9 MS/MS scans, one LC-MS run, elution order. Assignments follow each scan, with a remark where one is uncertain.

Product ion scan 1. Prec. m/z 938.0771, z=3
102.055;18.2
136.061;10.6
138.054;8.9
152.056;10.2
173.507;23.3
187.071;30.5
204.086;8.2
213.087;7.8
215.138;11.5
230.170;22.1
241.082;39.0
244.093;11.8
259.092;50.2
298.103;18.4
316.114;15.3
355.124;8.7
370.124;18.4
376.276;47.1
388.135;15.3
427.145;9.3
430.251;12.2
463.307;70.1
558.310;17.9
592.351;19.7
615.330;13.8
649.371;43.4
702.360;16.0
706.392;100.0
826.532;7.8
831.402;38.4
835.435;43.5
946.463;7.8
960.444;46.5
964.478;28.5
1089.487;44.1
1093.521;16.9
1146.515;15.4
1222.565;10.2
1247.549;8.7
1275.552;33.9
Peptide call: [+229.1629]-AEQGSEEEGEGEEEEEEGGESK[+229.1629]
Chance of being right: 0.99
Mods: a TMT 6/10/11-plex tag on the N-terminus and a TMT 6/10/11-plex tag on K22 | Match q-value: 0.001
Interpreted peaks: imm(E) = 102.055; internal EG = 187.071; intact tag = 230.170; internal EE-H2O = 241.082; internal GEG = 244.093; internal EE = 259.092; internal EEG-H2O = 298.103; internal EEG = 316.114; internal EEE-H2O = 370.124; y1 = 376.276; internal EEE = 388.135; b2 = 430.251; y2 = 463.307; b3 = 558.310; y3 = 592.351; b4 = 615.330; y4 = 649.371; b5 = 702.360; y5 = 706.392; b6 = 831.402; y6 = 835.435; y7-H2O = 946.463; b7 = 960.444; y7 = 964.478; b8 = 1089.487; y8 = 1093.521; b9 = 1146.515; y9 = 1222.565; b10 = 1275.552

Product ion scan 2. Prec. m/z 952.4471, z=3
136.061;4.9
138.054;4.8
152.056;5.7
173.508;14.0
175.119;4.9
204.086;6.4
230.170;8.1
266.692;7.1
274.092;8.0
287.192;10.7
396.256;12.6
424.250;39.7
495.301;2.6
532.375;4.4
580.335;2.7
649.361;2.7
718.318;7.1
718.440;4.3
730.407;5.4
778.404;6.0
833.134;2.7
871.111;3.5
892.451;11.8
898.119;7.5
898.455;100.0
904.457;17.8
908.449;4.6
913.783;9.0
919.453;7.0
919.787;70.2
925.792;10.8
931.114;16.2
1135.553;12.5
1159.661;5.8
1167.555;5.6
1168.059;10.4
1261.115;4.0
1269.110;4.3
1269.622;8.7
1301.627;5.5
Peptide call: [+229.1629]-GHPQEES[+79.9663]EESNVSM[+15.9949]ASLGEK[+229.1629]R
Chance of being right: 0.45
Not ruled out: [+229.1629]-GHPQEESEES[+79.9663]NVSM[+15.9949]ASLGEK[+229.1629]R (prob. 0.35); [+229.1629]-GHPQEESEESNVS[+79.9663]M[+15.9949]ASLGEK[+229.1629]R (prob. 0.05)
Localization is not certain.
Interpreted peaks under the best match: y1 = 175.119; intact tag = 230.170; y2++ = 266.692; b1 = 287.192; a2 = 396.256; b2 = 424.250; y7++ = 495.301; y2 = 532.375; b4 = 649.361; b11-H3PO4++ = 718.318; y4 = 718.440; b5 = 778.404; prec-H3PO4+++ = 919.787; prec-CH4SO+++ = 931.114; y9-CH4SO = 1159.661; y19-H3PO4++ = 1167.555; y19-H3PO4++ isotope = 1168.059

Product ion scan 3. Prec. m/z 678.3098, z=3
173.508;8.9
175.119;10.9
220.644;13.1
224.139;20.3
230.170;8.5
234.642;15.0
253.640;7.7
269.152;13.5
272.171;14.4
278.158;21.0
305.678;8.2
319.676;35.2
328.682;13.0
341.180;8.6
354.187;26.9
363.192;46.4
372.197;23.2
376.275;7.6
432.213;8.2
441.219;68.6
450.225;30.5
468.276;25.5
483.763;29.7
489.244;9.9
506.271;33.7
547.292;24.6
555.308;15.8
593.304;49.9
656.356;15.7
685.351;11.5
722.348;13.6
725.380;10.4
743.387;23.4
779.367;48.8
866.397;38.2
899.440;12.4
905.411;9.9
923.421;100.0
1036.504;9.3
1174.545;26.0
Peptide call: [+229.1629]-THSTSSS[+79.9663]LGSGESPFSR
Chance of being right: 0.65
Not ruled out: [+229.1629]-THSTSS[+79.9663]SLGSGESPFSR (prob. 0.30)
Localization is not certain.
Interpreted peaks under the best match: y1 = 175.119; intact tag = 230.170; b2++ = 234.642; y4++ = 253.640; b3-H2O++ = 269.152; b3++ = 278.158; b4-H2O++ = 319.676; b4++ = 328.682; b5-H2O++ = 363.192; b5++ = 372.197; b7-H3PO4++ = 450.225; b2 = 468.276; y4-NH3 = 489.244; y4 = 506.271; b3 = 555.308; y5 = 593.304; b4 = 656.356; y6 = 722.348; b5-H2O = 725.380; b5 = 743.387; y7 = 779.367; y8 = 866.397; b7-H3PO4 = 899.440; y9-H2O = 905.411; y9 = 923.421; y10 = 1036.504

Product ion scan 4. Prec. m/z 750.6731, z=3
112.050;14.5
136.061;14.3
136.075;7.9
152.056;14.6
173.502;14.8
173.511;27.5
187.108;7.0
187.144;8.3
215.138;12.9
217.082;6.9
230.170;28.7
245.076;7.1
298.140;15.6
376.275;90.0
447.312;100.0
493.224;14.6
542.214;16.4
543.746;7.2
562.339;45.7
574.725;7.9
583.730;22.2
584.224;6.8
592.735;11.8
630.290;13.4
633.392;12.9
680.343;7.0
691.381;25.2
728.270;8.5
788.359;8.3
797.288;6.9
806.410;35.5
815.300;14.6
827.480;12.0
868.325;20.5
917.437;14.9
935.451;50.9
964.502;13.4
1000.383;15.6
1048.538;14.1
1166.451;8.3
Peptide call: [+229.1629]-ES[+79.9663]SDSANTTIEDEDAK[+229.1629]
Chance of being right: 0.55
Not ruled out: [+229.1629]-ESS[+79.9663]DSANTTIEDEDAK[+229.1629] (prob. 0.40)
Localization is not certain.
Interpreted peaks under the best match: internal TI-CO = 187.144; internal TI = 215.138; internal ED-CO = 217.082; intact tag = 230.170; internal ED = 245.076; y1 = 376.275; y2 = 447.312; y3 = 562.339; b4-H3PO4 = 630.290; y4 = 691.381; b4 = 728.270; b6-H3PO4 = 788.359; b5-H2O = 797.288; y5 = 806.410; b5 = 815.300; b6-H2O = 868.325; y6-H2O = 917.437; y6 = 935.451; b7 = 1000.383; y7 = 1048.538

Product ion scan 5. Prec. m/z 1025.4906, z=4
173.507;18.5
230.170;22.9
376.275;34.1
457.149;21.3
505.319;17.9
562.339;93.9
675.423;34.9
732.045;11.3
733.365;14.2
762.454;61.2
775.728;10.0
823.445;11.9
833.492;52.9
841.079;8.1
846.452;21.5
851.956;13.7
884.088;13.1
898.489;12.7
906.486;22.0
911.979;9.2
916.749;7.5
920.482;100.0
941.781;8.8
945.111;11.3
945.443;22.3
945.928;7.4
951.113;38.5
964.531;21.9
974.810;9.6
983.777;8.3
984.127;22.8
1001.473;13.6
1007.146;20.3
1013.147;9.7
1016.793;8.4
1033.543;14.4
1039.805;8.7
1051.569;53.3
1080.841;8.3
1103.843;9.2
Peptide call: [+229.1629]-SSQGGSLPSEEK[+229.1629]GHPQEESEES[+79.9663]NVSMASLGEK[+229.1629]
Chance of being right: 0.40
Not ruled out: [+229.1629]-SSQGGSLPSEEK[+229.1629]GHPQEES[+79.9663]EESNVSMASLGEK[+229.1629] (prob. 0.40); [+229.1629]-SSQGGSLPSEEK[+229.1629]GHPQEESEESNVS[+79.9663]MASLGEK[+229.1629] (prob. 0.05)
Localization is not certain.
Interpreted peaks under the best match: intact tag = 230.170; y1 = 376.275; y2 = 505.319; y3 = 562.339; y4 = 675.423; b17+++ = 732.045; b6 = 733.365; y5 = 762.454; b12++ = 823.445; y6 = 833.492; b7 = 846.452; b13++ = 851.956; b14-NH3++ = 911.979; b14++ = 920.482; y7 = 964.531; b23+++ = 983.777; b24+++ = 1016.793; y8-H2O = 1033.543; y8 = 1051.569

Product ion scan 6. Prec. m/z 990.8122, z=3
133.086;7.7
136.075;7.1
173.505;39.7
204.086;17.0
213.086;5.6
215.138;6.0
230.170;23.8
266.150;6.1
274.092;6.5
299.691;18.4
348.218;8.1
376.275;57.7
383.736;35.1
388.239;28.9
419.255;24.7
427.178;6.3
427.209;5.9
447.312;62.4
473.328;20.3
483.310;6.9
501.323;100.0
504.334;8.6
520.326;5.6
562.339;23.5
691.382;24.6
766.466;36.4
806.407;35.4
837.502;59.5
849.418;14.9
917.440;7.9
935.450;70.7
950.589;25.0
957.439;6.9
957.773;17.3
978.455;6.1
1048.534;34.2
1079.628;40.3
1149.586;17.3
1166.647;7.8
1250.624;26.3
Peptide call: [+229.1629]-GTLPPAALESSDS[+79.9663]ANTTIEDEDAK[+229.1629]
Chance of being right: 0.45
Not ruled out: [+229.1629]-GTLPPAALESS[+79.9663]DSANTTIEDEDAK[+229.1629] (prob. 0.40); [+229.1629]-GTLPPAALES[+79.9663]SDSANTTIEDEDAK[+229.1629] (prob. 0.05)
Localization is not certain.
Interpreted peaks under the best match: internal TL = 215.138; intact tag = 230.170; internal PPA = 266.150; y1 = 376.275; b2 = 388.239; y2 = 447.312; a3 = 473.328; b3-H2O = 483.310; b3 = 501.323; y3 = 562.339; y4 = 691.382; b6 = 766.466; y5 = 806.407; b7 = 837.502; y6-H2O = 917.440; y6 = 935.450; b8 = 950.589; y7 = 1048.534; b9 = 1079.628; y8 = 1149.586; y9 = 1250.624

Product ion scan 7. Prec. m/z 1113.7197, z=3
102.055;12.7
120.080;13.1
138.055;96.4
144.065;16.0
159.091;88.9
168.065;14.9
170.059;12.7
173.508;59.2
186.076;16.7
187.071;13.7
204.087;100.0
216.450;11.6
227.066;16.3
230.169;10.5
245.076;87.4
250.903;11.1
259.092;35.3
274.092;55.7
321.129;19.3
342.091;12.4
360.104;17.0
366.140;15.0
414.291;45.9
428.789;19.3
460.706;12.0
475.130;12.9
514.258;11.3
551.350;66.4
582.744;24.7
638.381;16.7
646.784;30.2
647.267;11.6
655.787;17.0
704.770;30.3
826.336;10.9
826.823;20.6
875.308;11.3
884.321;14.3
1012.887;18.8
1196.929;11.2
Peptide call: [+229.1629]-AIHSS[+79.9663]DEDEDEDDEEDFEDDDEWED
Chance of being right: 0.85
Mods: a TMT 6/10/11-plex tag on the N-terminus and phosphorylation on S5 | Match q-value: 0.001
Interpreted peaks: imm(E) = 102.055; imm(F) = 120.080; imm(W) = 159.091; intact tag = 230.169; y2-H2O = 245.076; internal EE = 259.092; internal DED-H2O = 342.091; internal DED = 360.104; b2 = 414.291; b6++ = 460.706; internal DEDD = 475.130; b3 = 551.350; b8++ = 582.744; b4 = 638.381; b9++ = 647.267; b10-H3PO4++ = 655.787; b10++ = 704.770; b12++ = 826.823; b13-H2O++ = 875.308; b13++ = 884.321

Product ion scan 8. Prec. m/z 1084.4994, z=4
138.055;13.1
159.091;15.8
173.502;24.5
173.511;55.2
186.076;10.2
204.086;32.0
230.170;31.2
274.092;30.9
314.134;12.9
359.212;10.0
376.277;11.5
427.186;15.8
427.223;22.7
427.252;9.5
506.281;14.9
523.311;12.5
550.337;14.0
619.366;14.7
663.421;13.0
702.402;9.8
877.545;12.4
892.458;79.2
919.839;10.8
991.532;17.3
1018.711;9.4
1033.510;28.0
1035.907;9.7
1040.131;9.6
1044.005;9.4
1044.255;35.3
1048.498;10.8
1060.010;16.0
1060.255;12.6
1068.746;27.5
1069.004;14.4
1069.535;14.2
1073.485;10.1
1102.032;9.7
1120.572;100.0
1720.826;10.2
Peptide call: [+229.1629]-EFITGDVEPTDAESEWHS[+79.9663]ENEEEEK[+229.1629]LAGDM[+15.9949]K[+229.1629]
Chance of being right: 0.50
Not ruled out: [+229.1629]-EFITGDVEPTDAES[+79.9663]EWHSENEEEEK[+229.1629]LAGDM[+15.9949]K[+229.1629] (prob. 0.30); [+229.1629]-EFITGDVEPT[+79.9663]DAESEWHSENEEEEK[+229.1629]LAGDM[+15.9949]K[+229.1629] (prob. 0.10)
Localization is not certain.
Interpreted peaks under the best match: imm(W) = 159.091; intact tag = 230.170; internal PTD = 314.134; b1 = 359.212; y1 = 376.277; b2 = 506.281; y2 = 523.311; b3 = 619.366; b4-H2O = 702.402; b6 = 892.458; b7 = 991.532; y22+++ = 1040.131; prec-H3PO4++++ = 1060.010; prec-H3PO4++++ isotope = 1060.255; y14-NH3++ = 1073.485; b8 = 1120.572; b14 = 1720.826

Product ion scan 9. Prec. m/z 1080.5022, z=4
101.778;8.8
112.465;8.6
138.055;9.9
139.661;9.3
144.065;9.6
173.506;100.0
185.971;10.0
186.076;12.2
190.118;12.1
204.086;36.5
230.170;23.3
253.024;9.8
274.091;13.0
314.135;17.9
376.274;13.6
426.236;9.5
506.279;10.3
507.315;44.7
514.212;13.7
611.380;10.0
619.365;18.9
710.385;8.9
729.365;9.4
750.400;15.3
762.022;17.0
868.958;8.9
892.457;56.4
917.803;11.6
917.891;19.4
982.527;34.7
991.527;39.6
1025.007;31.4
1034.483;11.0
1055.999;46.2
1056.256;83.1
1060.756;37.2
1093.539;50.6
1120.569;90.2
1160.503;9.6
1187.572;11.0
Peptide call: [+229.1629]-EFITGDVEPTDAESEWHS[+79.9663]ENEEEEK[+229.1629]LAGDMK[+229.1629]
Chance of being right: 0.85
Mods: a TMT 6/10/11-plex tag on the N-terminus, phosphorylation on S18, a TMT 6/10/11-plex tag on K25 and a TMT 6/10/11-plex tag on K31
Interpreted peaks: intact tag = 230.170; internal PTD = 314.135; y1 = 376.274; b2 = 506.279; y2 = 507.315; internal PTDAE = 514.212; b3 = 619.365; y5 = 750.400; y15+++ = 762.022; y11++ = 868.958; b6 = 892.457; b7 = 991.527; y14-H3PO4++ = 1025.007; prec-H3PO4++++ = 1055.999; prec-H3PO4++++ isotope = 1056.256; y15-H3PO4++ = 1093.539; b8 = 1120.569

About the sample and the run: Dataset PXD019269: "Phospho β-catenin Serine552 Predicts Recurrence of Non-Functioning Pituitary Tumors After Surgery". Sample organism: Homo sapiens. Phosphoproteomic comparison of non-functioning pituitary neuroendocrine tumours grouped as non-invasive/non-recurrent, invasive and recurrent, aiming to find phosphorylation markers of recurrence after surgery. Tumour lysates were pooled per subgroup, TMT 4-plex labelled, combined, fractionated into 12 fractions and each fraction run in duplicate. Experimental condition: material: pituitary tumour tissue; clinical group: non-functioning pituitary tumour; extract: TiO2 phosphopeptide enrichment; tmt channels: non-invasive/non-recurrent (126), invasive (127, 129), recurrent (130); fraction: bRPLC fraction 9. Digestion protease: trypsin. The measurements used LTQ Orbitrap as the mass spectrometer and HCD for fragmentation.